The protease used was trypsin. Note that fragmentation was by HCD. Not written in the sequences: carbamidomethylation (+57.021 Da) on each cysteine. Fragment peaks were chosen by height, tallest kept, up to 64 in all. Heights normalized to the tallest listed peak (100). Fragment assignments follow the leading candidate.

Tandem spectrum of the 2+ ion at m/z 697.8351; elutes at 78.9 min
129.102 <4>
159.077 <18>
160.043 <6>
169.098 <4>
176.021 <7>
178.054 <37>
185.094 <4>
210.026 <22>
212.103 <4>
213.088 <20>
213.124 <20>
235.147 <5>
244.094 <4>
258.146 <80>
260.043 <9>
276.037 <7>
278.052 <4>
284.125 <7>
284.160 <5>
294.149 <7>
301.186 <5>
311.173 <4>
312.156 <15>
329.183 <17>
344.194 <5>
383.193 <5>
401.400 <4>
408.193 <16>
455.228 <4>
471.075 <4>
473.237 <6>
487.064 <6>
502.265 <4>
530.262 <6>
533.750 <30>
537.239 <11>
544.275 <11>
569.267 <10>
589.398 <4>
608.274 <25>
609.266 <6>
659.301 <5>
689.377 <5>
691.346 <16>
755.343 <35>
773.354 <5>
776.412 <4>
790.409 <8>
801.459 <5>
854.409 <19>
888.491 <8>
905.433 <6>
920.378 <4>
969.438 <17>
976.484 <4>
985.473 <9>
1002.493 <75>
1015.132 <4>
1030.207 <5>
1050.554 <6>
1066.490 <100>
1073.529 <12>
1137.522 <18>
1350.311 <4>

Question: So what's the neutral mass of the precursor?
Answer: 1393.656 Da, which is the difference m/z − 1.00728 multiplied by 2.

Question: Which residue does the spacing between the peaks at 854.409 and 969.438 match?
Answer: The spacing comes out at 115.029. That corresponds to aspartate (D), residue mass 115.027.

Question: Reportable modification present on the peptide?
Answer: Yes, as follows: oxidation on M12.

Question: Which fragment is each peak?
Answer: 1066.49 = y9 | 258.15 = b3 | 1002.49 = y9-CH4SO | 755.34 = y6 | 533.75 = y9^2+ | 608.27 = y5 | 213.09 = int. PD | 854.41 = y7 | 159.08 = b2 | 1137.52 = y10 | 329.18 = b4 | 969.44 = y8 | 691.35 = y6-CH4SO | 408.19 = y3 | 312.16 = int. PDV | 1073.53 = y10-CH4SO | 537.24 = y4 | 544.28 = y5-CH4SO | 569.27 = y10^2+ | 790.41 = y7-CH4SO | 284.13 = int. APD | 294.15 = y2 | 905.43 = y8-CH4SO | 530.26 = int. PDVFA | 473.24 = y4-CH4SO | 659.30 = int. PDVFAE | 383.19 = int. VAPD | 344.19 = y3-CH4SO | 301.19 = a4 | 244.09 = int. EN | 311.17 = b4-H2O | 129.10 = y1-H2O | 185.09 = int. PD-CO | 169.10 = int. AP

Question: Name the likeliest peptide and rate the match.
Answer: TGVAPDVFAENM(+15.99)K - 99%